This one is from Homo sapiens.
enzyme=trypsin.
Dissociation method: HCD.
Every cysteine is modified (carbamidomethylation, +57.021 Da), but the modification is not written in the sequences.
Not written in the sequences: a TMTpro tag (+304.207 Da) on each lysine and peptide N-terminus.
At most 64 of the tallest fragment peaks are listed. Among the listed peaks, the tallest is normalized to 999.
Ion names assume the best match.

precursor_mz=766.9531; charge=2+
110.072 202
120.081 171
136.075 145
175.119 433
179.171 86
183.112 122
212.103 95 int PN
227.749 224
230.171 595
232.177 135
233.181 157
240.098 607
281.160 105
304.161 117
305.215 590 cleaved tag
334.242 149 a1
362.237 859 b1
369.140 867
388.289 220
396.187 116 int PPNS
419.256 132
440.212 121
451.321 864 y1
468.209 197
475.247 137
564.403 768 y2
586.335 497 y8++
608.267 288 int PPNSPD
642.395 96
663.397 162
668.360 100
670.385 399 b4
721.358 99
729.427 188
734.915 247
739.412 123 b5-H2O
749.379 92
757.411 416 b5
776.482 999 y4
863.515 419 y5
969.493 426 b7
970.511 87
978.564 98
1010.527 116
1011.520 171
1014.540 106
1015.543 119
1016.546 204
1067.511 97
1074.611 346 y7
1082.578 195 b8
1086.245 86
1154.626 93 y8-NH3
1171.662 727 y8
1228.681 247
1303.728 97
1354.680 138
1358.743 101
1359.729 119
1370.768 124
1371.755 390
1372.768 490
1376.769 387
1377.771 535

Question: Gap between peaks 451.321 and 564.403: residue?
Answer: The separation is 113.082, consistent with leucine or isoleucine (L/I) at residue mass 113.084.

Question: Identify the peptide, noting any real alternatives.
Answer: GPPNSPDLK 99%

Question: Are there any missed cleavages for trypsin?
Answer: No site was missed.

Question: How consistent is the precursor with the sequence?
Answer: Expected m/z 766.9500; deviation +4.0 ppm.

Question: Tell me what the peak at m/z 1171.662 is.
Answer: m/z 1171.662 = y8; the last 8 residues (PPNSPDLK), charge 1+.